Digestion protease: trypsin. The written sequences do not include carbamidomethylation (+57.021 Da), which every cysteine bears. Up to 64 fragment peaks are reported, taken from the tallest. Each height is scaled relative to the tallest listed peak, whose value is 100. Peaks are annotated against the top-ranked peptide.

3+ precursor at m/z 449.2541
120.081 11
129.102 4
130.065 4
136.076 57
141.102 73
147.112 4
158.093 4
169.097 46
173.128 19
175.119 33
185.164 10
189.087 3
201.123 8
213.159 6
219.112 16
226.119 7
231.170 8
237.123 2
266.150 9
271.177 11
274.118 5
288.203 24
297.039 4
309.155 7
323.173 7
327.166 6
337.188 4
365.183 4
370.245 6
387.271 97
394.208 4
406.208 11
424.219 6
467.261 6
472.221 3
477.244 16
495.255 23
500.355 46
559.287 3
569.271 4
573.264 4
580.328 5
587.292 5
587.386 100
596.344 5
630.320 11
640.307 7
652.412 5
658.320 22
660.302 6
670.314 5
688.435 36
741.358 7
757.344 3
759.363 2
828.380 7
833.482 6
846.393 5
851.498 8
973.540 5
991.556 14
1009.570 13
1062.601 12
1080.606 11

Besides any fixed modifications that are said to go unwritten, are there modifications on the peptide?
Negative.

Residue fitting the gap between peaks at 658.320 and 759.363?
The two peaks differ by 101.043; this matches threonine (T), residue mass 101.048.

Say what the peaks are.
y1+ +R 175.119 | y2+ +L 288.203 | y3+ +V 387.271 | y4+ +I 500.355 | y5+ +S 587.386 | y6+ +T 688.435 | y7+ +Y 851.498 | y9+ +GT 1009.570 | y10+ +A 1080.606 | b2+ +AP 169.097 | b3+ +P 266.150 | b4+ +A 337.188 | b5+ +G 394.208 | b6+ +T 495.255 | b7+ +Y 658.320 | b8+ +T 759.363 | b9+ +S 846.393 | y1-NH3+ 158.093 | y2-NH3+ 271.177 | y3-NH3+ 370.245 | y7-H2O+ 833.482 | y9-H2O+ 991.556 | y10-H2O+ 1062.601 | y11-H2O++ 580.328 | b6-H2O+ 477.244 | b7-H2O+ 640.307 | b8-H2O+ 741.358 | a2+ 141.102 | a6+ 467.261 | a7+ 630.320 | internal SI-CO 173.128 | internal IV-CO 185.164 | internal TS 189.087 | internal SI 201.123 | internal IV 213.159 | internal PAG 226.119 | internal PPAG 323.173 | internal PAGT 327.166 | internal PPAGT 424.219 | Y immonium 136.076

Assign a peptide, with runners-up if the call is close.
APPAGTYTSIVLR 98%

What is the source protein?
Ribonucleoside-diphosphate reductase (SMACR_07771, A0A8S8ZNK6), residues 776 to 788.

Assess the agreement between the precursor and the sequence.
Calculated m/z: 449.2540; error: +0.2 ppm.

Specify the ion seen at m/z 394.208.
m/z 394.208 is identified as b5+, representing the first 5 residues (APPAG), charge 1+.

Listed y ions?
y1, y2, y3, y4, y5, y6, y7, y9 and y10.